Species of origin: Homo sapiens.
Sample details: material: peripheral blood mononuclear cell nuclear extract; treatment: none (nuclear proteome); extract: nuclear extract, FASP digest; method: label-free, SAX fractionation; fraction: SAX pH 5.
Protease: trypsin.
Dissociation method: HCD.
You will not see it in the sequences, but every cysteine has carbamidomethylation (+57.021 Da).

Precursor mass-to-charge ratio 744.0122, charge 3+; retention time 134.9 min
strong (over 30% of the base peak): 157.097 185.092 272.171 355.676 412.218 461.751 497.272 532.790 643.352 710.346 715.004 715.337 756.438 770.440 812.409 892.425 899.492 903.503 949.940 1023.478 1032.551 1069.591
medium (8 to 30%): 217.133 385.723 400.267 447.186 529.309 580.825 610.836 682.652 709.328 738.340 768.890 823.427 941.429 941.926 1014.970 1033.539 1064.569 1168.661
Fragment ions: 272.171 [y2 +PR], 400.267 [y3 +K], 529.309 [y4 +E], 643.352 [y5 +N], 756.438 [y6 +L], 903.503 [y7 +F], 1032.551 [y8 +E], 580.825 [y9 2+ +K], 768.890 [y12 2+ +NFD], 812.409 [y13 2+ +S], 892.425 [y14 2+ +C], 949.940 [y15 2+ +D], 1023.478 [y16 2+ +F], 682.652 [y16 3+], 715.004 [y17 3+ +P], 185.092 [b2 +SP], 447.186 [b4 +FD], 941.429 [y15-NH3 2+], 157.097 [a2], 738.340 [precursor-NH3 3+], 715.337 [y17 3+ iso1], 941.926 [y15-NH3 2+ iso1]
Peptide candidates:
#1 SPFDCSNFDKEFLNEKPR	0.99
Modified residues: only the fixed ones; Error: -0.6 ppm; Explained intensity: 56%; Protein's organism: Homo sapiens; Stretches of unproven order: N7-D9, P17-R18